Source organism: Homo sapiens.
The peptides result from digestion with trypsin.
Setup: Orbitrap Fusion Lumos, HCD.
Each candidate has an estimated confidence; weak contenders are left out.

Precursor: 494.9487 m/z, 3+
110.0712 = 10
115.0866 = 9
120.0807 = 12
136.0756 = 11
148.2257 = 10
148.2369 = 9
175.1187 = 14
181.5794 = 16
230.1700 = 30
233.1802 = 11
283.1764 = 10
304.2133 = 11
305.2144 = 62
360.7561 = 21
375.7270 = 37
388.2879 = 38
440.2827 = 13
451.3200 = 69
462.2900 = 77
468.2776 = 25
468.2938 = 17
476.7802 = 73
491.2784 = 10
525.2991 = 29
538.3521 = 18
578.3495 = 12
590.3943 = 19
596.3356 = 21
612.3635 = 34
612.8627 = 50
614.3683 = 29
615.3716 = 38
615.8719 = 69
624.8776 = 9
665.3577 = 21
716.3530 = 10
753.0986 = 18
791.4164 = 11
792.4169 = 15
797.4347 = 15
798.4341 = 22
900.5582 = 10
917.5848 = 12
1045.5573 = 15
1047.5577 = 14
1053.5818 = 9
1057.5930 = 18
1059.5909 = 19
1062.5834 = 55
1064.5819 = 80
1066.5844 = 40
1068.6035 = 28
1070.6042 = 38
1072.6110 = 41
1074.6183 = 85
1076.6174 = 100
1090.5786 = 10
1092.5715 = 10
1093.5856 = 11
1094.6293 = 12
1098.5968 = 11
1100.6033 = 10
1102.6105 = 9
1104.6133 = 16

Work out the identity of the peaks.
y1+: 451.3200
y2++: 304.2133
y3++: 360.7561
b1+: 468.2776
b2+: 525.2991
b3+: 596.3356
y2-NH3+: 590.3943
y6-H3PO4+: 917.5848
b4-H3PO4+: 665.3577
a1+: 440.2827
prec-H3PO4+++: 462.2900
imm. Y: 136.0756
tag ion: 305.2144

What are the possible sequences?
[+304.2071]-YGAS[+79.9663]LRK[+304.2071], 99%

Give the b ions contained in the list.
b1, b2 and b3.

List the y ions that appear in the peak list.
y1, y2 and y3.

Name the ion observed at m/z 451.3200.
Assignment for m/z 451.3200: y1+, i.e. the last residue (K), charge 1+.

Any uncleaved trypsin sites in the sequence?
1 found, after R6.